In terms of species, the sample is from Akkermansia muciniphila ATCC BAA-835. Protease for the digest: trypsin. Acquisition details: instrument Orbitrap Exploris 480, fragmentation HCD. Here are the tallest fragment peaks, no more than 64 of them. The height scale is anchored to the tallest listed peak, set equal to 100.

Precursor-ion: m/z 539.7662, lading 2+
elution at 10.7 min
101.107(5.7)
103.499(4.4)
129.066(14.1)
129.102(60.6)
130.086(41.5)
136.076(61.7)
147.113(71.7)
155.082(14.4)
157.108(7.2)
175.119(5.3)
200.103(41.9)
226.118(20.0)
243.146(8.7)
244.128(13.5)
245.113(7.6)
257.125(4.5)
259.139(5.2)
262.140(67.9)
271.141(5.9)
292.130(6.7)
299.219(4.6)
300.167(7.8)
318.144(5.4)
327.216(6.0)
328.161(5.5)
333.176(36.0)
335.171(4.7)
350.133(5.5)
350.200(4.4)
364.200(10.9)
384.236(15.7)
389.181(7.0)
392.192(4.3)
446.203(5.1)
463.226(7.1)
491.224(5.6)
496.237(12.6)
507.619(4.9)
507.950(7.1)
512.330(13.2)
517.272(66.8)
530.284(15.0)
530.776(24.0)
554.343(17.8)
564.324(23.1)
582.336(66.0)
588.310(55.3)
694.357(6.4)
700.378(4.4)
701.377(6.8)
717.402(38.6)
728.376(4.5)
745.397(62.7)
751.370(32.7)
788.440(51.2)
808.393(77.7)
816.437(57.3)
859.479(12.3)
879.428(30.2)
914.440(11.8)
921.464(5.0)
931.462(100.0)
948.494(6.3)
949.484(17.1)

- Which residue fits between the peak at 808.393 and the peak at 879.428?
  That is a gap of 71.035, so it matches alanine (A) (residue mass 71.037).

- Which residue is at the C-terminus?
  The residue is arginine (R).

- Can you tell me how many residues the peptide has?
  A total of 12 residues.

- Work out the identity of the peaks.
  - y8, 808.393
- y5, 517.272
- imm Y, 136.076
- y6, 588.310
- b3, 200.103
- y7, 751.370
- y9, 879.428
- b2, 129.066
- a4, 243.146
- a5, 300.167
- y1-H2O, 157.108
- internal-GYAP, 389.181
- internal-AGY, 292.130
- b4, 271.141
- b6, 491.224
- b5, 328.161
- y1, 175.119
- internal-GAAG, 257.125

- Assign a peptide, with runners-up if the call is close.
  AGAAGYAPSASR [very high, 99%]
Further peaks fit a co-eluting peptide: RGIGPTYADK [z=2] - y1 147.113, y2 262.140, b3 327.216, y3 333.176, b4 384.236, y4 496.237, b6 582.336, b7 745.397, b8 816.437, y9 921.464, b9 931.462